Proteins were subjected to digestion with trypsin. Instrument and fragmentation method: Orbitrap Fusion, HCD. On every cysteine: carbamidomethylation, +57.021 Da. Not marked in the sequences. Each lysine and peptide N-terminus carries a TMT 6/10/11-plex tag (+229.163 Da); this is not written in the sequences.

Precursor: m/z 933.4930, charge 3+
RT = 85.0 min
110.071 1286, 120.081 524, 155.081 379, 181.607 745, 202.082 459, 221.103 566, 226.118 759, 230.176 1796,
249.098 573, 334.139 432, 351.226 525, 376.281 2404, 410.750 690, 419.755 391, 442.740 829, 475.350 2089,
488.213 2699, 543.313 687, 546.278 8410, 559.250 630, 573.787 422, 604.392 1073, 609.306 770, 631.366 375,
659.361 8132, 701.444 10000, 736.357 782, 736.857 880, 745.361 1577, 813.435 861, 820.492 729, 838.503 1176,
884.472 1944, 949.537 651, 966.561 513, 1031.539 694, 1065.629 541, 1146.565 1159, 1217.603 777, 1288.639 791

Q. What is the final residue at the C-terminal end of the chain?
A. Lysine, symbol K.

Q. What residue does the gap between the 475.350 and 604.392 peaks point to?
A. The difference is 129.042, which corresponds to glutamate (E), residue mass 129.043.

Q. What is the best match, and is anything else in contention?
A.
- SNDIPGAFDAANSMLVQHPEVK (99%)

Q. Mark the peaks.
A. 376.281 y(1)+, 475.350 y(2)+, 604.392 y(3)+, 701.444 y(4)+, 351.226 y(4)++, 838.503 y(5)+, 419.755 y(5)++, 966.561 y(6)+, 1065.629 y(7)+, 546.278 b(3)+, 659.361 b(4)+, 813.435 b(6)+, 884.472 b(7)+, 1031.539 b(8)+, 1146.565 b(9)+, 1217.603 b(10)+, 1288.639 b(11)+, 820.492 y(5)-H2O+, 410.750 y(5)-H2O++, 949.537 y(6)-NH3+, 631.366 a(4)+, 155.081 internal-PG, 202.082 internal-NS, 226.118 internal-PGA, 334.139 internal-AFD, 488.213 internal-PGAFD, 559.250 internal-PGAFDA, 110.071 imm. H, 120.081 imm. F

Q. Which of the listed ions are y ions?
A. y1, y2, y3, y4, y5, y6 and y7.

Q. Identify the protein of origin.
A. L-arabinose-binding periplasmic protein (araF, P02924), residues 199 to 220.

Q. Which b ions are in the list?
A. b3, b4, b6, b7, b8, b9, b10 and b11.

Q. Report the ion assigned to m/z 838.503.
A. m/z 838.503 represents y(5)+, namely the last 5 residues (HPEVK), charge 1+.